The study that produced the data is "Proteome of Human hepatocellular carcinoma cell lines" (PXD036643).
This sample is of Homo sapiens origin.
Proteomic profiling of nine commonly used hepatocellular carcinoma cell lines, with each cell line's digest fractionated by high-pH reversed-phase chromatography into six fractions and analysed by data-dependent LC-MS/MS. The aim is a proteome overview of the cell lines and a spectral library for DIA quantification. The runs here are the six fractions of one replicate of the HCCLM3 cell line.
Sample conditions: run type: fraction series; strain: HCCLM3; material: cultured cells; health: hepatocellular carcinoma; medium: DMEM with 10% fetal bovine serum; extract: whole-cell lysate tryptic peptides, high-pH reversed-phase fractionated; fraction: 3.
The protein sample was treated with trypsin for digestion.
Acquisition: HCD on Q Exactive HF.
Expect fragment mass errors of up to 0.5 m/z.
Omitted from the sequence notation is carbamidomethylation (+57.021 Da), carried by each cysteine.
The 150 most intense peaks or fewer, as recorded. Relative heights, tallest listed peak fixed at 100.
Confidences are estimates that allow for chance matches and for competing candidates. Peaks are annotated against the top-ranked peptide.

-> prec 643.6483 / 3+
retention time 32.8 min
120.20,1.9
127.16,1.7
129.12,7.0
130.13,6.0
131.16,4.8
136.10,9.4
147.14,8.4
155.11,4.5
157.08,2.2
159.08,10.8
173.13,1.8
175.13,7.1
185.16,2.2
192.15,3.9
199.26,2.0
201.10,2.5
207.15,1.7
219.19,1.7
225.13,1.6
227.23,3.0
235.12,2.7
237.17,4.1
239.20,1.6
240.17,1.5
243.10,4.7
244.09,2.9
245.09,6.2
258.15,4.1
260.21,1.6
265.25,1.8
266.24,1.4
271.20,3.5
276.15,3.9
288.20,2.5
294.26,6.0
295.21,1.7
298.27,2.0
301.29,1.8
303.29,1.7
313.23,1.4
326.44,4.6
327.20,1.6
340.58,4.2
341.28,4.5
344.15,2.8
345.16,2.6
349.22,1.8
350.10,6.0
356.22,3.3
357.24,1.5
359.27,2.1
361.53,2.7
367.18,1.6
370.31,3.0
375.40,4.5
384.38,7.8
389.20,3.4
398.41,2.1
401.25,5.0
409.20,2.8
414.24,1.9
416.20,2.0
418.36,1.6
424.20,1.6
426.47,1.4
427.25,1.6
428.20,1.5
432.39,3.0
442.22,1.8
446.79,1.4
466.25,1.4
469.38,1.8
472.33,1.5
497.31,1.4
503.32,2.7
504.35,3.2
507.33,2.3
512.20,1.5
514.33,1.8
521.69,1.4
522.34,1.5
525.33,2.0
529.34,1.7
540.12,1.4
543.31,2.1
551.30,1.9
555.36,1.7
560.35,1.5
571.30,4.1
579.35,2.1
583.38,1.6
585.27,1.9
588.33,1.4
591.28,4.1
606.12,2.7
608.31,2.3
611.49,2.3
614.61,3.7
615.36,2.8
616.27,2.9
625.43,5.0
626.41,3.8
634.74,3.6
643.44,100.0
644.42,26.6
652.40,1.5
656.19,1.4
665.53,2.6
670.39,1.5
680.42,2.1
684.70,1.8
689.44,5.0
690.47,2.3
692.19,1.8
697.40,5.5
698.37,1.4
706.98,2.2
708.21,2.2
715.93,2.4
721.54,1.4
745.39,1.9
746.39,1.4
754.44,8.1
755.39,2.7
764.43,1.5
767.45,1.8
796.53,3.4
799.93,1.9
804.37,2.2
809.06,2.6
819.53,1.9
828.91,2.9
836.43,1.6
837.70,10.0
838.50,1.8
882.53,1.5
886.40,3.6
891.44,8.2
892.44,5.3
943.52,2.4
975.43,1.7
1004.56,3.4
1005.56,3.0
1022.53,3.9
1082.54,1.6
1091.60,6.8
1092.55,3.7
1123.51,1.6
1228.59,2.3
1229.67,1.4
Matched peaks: 129.12 -> y1-H2O, 147.14 -> y1, 276.15 -> y2, 313.23 -> b4, 389.20 -> y3, 504.35 -> y4, 591.28 -> y16+++, 665.53 -> y12++, 689.44 -> y6, 690.47 -> y6 isotope, 715.93 -> y13++, 804.37 -> y7, 809.06 -> y14++, 837.70 -> y15++, 886.40 -> y16++, 891.44 -> y8, 892.44 -> y8 isotope, 1004.56 -> y9, 1091.60 -> y10, 1092.55 -> y10 isotope, 1228.59 -> y11, 1229.67 -> y11 isotope
Hits:
* ASPGWTTHSISDGKDLEK, 99%
Formula: C83H129N23O30
Monoisotopic mass: 1927.9276 Da
From protein: Prostaglandin reductase 1 (PTGR1, Q14914)
Protein positions: 87-104
Precursor neutral mass: 1927.923 Da
Peptide ends: one end was not made by the enzyme
Order taken from the database: A1-S2, G13-K14